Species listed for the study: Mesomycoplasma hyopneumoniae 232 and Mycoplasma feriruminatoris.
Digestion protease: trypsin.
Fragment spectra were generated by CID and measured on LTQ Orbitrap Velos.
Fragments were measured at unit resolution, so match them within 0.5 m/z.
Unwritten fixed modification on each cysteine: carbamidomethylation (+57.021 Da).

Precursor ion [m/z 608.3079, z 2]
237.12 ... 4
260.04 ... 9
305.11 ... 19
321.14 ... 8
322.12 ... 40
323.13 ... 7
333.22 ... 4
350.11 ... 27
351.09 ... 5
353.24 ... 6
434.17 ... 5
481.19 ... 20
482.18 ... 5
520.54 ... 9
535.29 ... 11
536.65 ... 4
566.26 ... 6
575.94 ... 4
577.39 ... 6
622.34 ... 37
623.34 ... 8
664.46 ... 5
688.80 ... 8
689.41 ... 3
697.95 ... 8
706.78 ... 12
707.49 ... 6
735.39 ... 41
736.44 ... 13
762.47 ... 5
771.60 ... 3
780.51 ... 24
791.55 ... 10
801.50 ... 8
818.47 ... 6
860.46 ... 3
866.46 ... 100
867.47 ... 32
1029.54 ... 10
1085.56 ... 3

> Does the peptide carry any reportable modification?
No.

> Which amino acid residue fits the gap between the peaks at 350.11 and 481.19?
The difference is 131.08, which corresponds to methionine (M), residue mass 131.04.

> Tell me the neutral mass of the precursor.
That works out to 1214.601 Da: (m/z − 1.00728) × 2.

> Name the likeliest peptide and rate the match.
WYMISTISSK [99%]

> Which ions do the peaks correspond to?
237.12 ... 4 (?)
260.04 ... 9 (?)
305.11 ... 19 (?)
321.14 ... 8 (y3)
322.12 ... 40 (a2)
323.13 ... 7 (?)
333.22 ... 4 (?)
350.11 ... 27 (b2)
351.09 ... 5 (b2 iso1)
353.24 ... 6 (?)
434.17 ... 5 (y4)
481.19 ... 20 (b3)
482.18 ... 5 (b3 iso1)
520.54 ... 9 (?)
535.29 ... 11 (y5)
536.65 ... 4 (?)
566.26 ... 6 (a4)
575.94 ... 4 (?)
577.39 ... 6 (?)
622.34 ... 37 (y6)
623.34 ... 8 (y6 iso1)
664.46 ... 5 (?)
688.80 ... 8 (?)
689.41 ... 3 (?)
697.95 ... 8 (?)
706.78 ... 12 (?)
707.49 ... 6 (?)
735.39 ... 41 (y7)
736.44 ... 13 (y7 iso1)
762.47 ... 5 (?)
771.60 ... 3 (?)
780.51 ... 24 (?)
791.55 ... 10 (?)
801.50 ... 8 (?)
818.47 ... 6 (?)
860.46 ... 3 (?)
866.46 ... 100 (y8)
867.47 ... 32 (y8 iso1)
1029.54 ... 10 (y9)
1085.56 ... 3 (?)